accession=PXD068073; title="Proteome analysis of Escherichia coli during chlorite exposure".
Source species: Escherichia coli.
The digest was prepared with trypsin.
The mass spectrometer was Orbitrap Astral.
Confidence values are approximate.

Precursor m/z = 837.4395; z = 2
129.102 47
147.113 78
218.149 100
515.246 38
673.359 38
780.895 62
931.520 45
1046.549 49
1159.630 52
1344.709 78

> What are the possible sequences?
1. LSEGQIDTLRDEVAK: confident

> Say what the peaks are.
y1-H2O: 129.102
y1: 147.113
y2: 218.149
b5: 515.246
y14(2+): 780.895
y8: 931.520
y9: 1046.549
y10: 1159.630
y12: 1344.709

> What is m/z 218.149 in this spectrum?
The peak at m/z 218.149 is y2: the last 2 residues (AK), charge 1+.

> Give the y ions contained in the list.
y1, y2, y8, y9, y10, y12 and y14.